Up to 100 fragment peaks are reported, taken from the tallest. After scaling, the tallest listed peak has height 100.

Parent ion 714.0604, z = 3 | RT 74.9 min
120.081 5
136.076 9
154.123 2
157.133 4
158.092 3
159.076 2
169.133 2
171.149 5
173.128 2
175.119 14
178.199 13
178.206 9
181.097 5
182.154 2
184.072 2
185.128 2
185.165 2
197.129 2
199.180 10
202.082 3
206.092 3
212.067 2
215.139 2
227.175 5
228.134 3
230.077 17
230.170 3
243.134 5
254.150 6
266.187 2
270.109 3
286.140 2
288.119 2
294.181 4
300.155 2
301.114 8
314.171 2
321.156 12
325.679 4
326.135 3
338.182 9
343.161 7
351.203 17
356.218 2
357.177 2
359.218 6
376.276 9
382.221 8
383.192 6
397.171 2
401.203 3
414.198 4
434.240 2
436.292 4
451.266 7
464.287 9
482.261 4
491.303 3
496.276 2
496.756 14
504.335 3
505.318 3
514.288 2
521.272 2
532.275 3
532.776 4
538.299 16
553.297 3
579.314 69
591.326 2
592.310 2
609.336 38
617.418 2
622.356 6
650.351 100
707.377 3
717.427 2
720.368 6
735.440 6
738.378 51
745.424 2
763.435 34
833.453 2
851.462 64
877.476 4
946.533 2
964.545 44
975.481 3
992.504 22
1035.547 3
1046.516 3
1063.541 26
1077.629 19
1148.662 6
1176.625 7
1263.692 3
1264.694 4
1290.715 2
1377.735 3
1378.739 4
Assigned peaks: none
Leading candidate: not identified
Precursor neutral mass: 2139.159 Da

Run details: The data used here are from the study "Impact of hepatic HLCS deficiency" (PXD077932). Species sampled: Mus musculus. The protease here was trypsin. Spectra were recorded on Orbitrap Fusion Lumos using HCD fragmentation.